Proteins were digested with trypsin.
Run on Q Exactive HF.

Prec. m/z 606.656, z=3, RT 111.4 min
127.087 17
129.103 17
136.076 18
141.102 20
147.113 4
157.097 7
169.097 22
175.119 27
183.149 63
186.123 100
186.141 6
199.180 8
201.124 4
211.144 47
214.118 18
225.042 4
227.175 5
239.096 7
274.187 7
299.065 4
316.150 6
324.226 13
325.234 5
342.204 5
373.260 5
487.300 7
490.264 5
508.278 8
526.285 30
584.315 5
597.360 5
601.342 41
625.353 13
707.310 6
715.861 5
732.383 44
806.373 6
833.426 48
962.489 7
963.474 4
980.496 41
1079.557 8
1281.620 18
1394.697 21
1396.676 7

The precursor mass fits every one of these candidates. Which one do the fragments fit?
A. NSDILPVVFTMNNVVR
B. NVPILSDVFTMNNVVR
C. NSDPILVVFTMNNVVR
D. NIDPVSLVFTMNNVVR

B fits best.

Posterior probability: 0.99
Matched peaks: 186.123 = a2, 183.149 = int PI-CO, 833.426 = y7, 211.144 = int PI, 732.383 = y6, 980.496 = y8, 601.342 = y5, 526.285 = int PILSD, 175.119 = y1, 1394.697 = y12, 214.118 = b2, 1281.620 = y11, 324.226 = int PIL, 625.353 = int PILSDV, 1079.557 = y9, 199.180 = int IL-CO, 962.489 = y8-H2O, 487.300 = y4, 274.187 = y2, 316.150 = int LSD, 584.315 = y5-NH3, 373.260 = y3, 227.175 = int IL, 963.474 = y8-NH3, 201.124 = int LS